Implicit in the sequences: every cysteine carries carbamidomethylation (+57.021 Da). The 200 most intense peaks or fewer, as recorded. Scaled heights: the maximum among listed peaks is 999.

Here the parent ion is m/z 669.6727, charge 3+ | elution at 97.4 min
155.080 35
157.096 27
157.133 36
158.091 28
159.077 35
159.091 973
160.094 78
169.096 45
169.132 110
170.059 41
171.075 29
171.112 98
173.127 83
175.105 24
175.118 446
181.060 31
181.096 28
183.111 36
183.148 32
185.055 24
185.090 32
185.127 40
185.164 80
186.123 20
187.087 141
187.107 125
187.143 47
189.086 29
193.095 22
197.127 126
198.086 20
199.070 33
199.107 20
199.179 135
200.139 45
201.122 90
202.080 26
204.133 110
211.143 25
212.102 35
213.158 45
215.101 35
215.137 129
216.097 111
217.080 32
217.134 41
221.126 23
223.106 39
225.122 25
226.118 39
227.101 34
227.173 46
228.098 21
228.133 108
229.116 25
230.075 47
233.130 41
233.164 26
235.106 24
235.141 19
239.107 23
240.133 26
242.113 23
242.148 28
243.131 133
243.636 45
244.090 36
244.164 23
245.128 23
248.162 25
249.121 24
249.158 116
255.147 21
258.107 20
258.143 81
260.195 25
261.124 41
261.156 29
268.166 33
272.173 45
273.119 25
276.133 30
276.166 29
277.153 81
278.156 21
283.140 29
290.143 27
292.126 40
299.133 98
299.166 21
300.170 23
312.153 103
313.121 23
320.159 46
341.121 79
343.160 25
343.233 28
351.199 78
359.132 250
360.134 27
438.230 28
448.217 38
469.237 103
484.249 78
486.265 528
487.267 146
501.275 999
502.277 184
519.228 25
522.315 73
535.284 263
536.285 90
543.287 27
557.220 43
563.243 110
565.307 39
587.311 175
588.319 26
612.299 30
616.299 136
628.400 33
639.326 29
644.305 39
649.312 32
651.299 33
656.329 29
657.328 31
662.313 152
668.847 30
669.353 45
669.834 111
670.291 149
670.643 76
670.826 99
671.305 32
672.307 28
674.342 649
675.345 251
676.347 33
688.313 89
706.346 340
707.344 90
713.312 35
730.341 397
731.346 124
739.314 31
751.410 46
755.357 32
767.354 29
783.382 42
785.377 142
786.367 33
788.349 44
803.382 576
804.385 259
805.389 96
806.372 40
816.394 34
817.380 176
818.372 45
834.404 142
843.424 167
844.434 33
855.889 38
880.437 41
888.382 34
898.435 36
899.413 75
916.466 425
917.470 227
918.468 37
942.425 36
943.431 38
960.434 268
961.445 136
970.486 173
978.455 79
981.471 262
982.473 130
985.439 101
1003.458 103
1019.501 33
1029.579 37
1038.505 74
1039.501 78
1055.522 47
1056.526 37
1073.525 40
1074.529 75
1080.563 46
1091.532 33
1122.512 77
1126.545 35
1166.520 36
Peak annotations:
y1+ +R: 175.118
y2+ +D: 290.143
y4+ +PV: 486.265
y5+ +T: 587.311
y6+ +S: 674.342
y7+ +E: 803.382
y8+ +L: 916.466
b2+ +VG: 157.096
b3+ +Y: 320.159
b4+ +Q: 448.217
b5+ +D: 563.243
b6+ +V: 662.313
b8+ +GS: 806.372
b10+ +AT: 978.455
b11+ +I: 1091.532
y1-NH3+: 158.091
y2-NH3+: 273.119
y4-NH3+: 469.237
y6-H2O+: 656.329
y7-H2O+: 785.377
y7-NH3+: 786.367
b6-H2O+: 644.305
b8-H2O+: 788.349
b10-H2O+: 960.434
b11-H2O+: 1073.525
internal GSA-H2O: 198.086
internal GSA: 216.097
internal PVD: 312.153
internal QDV: 343.160
y4+ isotope: 487.267
y5+ isotope: 588.319
y6+ isotope: 675.345
y6+ 2nd isotope: 676.347
y7+ isotope: 804.385
y7+ 2nd isotope: 805.389
y8+ isotope: 917.470
y8+ 2nd isotope: 918.468
b10-H2O+ isotope: 961.445
Putative IDs:
1) VGYQDVGSATILESTPVDR | 0.99
Chemical formula: C86H139N23O32
Calculated monoisotopic mass: 2005.9956 Da
Intensity explained: 32%
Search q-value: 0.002
Precursor neutral mass: 2005.996 Da
Stretches of unproven order: V1-G2, G7-S8, A9-T10, P16-V17

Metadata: enzyme=trypsin. Measurements were performed with Q Exactive as the instrument.